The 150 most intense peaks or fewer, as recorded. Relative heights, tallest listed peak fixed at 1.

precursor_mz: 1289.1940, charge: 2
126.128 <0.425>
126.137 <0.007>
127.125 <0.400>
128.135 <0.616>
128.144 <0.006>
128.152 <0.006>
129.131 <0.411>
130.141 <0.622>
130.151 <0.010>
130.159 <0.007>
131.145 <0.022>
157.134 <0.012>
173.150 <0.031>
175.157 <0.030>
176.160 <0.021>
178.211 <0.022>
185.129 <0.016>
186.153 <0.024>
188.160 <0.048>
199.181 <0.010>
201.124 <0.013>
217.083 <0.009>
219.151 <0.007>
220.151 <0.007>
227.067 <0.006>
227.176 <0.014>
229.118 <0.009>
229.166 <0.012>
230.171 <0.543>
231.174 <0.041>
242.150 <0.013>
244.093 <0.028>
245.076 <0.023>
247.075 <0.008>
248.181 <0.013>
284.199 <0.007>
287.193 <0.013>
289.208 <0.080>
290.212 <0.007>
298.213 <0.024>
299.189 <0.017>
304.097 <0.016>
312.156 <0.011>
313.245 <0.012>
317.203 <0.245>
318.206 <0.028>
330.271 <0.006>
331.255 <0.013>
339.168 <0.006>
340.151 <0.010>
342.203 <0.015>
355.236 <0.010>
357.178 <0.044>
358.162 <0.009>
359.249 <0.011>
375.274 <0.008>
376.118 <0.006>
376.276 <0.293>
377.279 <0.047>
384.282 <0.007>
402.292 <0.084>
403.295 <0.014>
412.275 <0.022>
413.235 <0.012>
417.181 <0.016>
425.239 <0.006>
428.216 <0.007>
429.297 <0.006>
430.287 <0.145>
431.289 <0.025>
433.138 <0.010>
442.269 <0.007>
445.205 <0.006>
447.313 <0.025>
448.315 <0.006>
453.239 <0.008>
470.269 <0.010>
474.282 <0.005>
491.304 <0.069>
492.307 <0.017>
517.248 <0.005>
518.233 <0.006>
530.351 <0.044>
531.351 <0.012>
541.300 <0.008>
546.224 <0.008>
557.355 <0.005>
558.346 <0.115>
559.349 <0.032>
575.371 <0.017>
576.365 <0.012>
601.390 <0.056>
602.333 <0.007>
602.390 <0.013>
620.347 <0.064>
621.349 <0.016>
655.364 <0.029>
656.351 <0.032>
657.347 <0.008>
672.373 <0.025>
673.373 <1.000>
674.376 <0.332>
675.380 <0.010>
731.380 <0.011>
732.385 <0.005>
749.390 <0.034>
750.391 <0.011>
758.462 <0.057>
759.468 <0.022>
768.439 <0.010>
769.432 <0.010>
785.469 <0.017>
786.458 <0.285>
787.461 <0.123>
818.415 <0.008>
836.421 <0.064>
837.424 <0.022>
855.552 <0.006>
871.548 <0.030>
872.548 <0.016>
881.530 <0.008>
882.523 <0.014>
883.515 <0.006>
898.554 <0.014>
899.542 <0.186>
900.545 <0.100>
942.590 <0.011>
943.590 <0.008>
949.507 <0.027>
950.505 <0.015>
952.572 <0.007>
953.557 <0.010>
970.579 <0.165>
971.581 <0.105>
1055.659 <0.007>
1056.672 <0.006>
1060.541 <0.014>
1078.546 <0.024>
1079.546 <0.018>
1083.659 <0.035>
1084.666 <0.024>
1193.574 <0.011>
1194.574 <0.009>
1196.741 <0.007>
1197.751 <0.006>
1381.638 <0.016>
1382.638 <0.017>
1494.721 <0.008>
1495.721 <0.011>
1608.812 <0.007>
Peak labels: y1 +K[TMT6plex] = 376.276, y2 +D = 491.304, y3 +E = 620.347, y4 +E = 749.390, y5 +S = 836.421, y6 +L = 949.507, y7 +E = 1078.546, y8 +D = 1193.574, y10 +GM = 1381.638, y11 +L = 1494.721, b1 +[TMT6plex]-S = 317.203, b2 +L = 430.287, b3 +Q = 558.346, b4 +D = 673.373, b5 +I = 786.458, b6 +I = 899.542, b7 +A = 970.579, b8 +I = 1083.659, b9 +L = 1196.741, y1-NH3 = 359.249, y2-NH3 = 474.282, y3-H2O = 602.333, y4-H2O = 731.380, y5-H2O = 818.415, y7-H2O = 1060.541, b2-H2O = 412.275, b4-H2O = 655.364, b4-NH3 = 656.351, b5-NH3 = 769.432, b6-H2O = 881.530, b6-NH3 = 882.523, b7-H2O = 952.572, b7-NH3 = 953.557, a1 = 289.208, a2 = 402.292, a3 = 530.351, a5 = 758.462, a6 = 871.548, a7 = 942.590, int. IA-CO = 157.134, int. IA = 185.129, int. II-CO = 199.181, int. LS = 201.124, int. SE = 217.083, int. DE-H2O = 227.067, int. II = 227.176, int. DI = 229.118, int. LQ = 242.150, int. QD = 244.093, int. DE = 245.076, int. MD = 247.075, int. ILG = 284.199, int. IIA = 298.213, int. GMD = 304.097, int. DEL-H2O = 340.151, int. DII = 342.203, int. AILG = 355.236, int. LQD = 357.178, int. DEL = 358.162, int. MDE = 376.118, int. LGMD = 417.181, int. GMDE = 433.138, intact tag = 230.171, reporter = 126.128, reporter = 126.137, reporter = 127.125, reporter = 128.135, reporter = 129.131, reporter = 130.141, reporter = 131.145, intact tag iso1 = 231.174, a1 iso1 = 290.212, b1 iso1 = 318.206, y1 iso1 = 377.279, a2 iso1 = 403.295, b2 iso1 = 431.289, y2 iso1 = 492.307, a3 iso1 = 531.351, b3 iso1 = 559.349, y3 iso1 = 621.349, b4 iso1 = 674.376, b4 iso2 = 675.380, y4-H2O iso1 = 732.385, y4 iso1 = 750.391, a5 iso1 = 759.468, b5 iso1 = 787.461, y5 iso1 = 837.424, a6 iso1 = 872.548, b6 iso1 = 900.545, a7 iso1 = 943.590, y6 iso1 = 950.505, b7 iso1 = 971.581, y7 iso1 = 1079.546, b8 iso1 = 1084.666, y8 iso1 = 1194.574, b9 iso1 = 1197.751, y10 iso1 = 1382.638, y11 iso1 = 1495.721
Interpretation: [TMT6plex]-SLQDIIAILGMDELSEEDK[TMT6plex]
Est. probability: 99%
Mods: a TMT 6/10/11-plex tag on the N-terminus and a TMT 6/10/11-plex tag on K19; Monoisotopic mass: 2576.3661 Da; Error: +2.9 ppm; Intensity explained: 92%; Bond coverage: 17 of 18; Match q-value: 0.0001; Protein match: ATP synthase F(1) complex catalytic subunit beta, mitochondrial (Atp5f1b, P56480); Species: Mus musculus; Measured neutral mass: 2576.373 Da; Order not fixed by the main ion series: G10-M11

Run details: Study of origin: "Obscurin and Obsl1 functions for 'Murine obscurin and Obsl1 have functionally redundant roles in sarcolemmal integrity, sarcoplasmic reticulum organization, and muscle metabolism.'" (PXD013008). Organism of origin: Mus musculus. The study asks what unique and redundant roles obscurin and its homolog Obsl1 play in skeletal muscle, using obscurin knockout, muscle-specific Obsl1 knockout and double knockout mice. Tibialis anterior and soleus muscle proteomes were compared between control and knockout genotypes using isobaric labelling with all genotypes multiplexed in one set per muscle. Recorded for this sample: run type: fraction series; material: soleus muscle. The protease used was trypsin. Fragmentation was carried out by HCD, with LTQ Orbitrap Elite as the instrument.